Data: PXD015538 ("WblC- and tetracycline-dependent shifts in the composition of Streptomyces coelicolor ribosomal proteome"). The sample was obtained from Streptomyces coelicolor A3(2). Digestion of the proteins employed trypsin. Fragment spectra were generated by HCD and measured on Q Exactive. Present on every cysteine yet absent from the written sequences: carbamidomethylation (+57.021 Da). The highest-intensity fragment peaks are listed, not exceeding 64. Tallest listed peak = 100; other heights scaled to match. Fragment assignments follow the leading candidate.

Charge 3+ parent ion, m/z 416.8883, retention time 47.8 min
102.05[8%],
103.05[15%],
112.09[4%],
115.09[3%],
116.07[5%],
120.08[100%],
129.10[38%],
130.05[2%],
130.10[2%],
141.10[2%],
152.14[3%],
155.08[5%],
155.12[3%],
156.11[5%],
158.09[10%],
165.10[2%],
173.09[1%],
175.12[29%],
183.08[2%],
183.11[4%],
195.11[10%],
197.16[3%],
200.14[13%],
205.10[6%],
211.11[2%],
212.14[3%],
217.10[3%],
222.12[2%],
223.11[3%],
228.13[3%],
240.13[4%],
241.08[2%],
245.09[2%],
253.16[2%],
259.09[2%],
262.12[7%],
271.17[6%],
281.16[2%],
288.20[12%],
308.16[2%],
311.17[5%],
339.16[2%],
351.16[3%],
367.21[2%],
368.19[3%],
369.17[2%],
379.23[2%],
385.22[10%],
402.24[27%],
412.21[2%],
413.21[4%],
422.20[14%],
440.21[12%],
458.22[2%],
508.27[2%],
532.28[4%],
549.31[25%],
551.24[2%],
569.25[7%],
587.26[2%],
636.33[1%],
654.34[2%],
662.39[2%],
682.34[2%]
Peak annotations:
102.05,a1
112.09,immonium R-NH3
120.08,immonium F
158.09,y1-NH3
173.09,a2
175.12,y1
183.08,b2-H2O
200.14,AK internal
228.13,NL internal
241.08,EE-H2O internal
259.09,EE internal
262.12,FN internal
271.17,y2-NH3
288.20,y2
311.17,b3-H2O
385.22,y3-NH3
402.24,y3
440.21,b4-H2O
458.22,b4
532.28,y4-NH3
549.31,y4
569.25,b5-H2O
587.26,b5
662.39,y5
682.34,b6-H2O
Match: EAKEELFNLR (prob. 0.99)
Modifications: none | Calculated mass: 1247.6510 Da | Mass error: -6.3 ppm | Protein match: Large ribosomal subunit protein uL29 (rpmC, Q9L0D2) | Protein positions: 24-33 | Organism: Streptomyces coelicolor | Precursor neutral mass: 1247.643 Da | Stretches of unproven order: E1-E4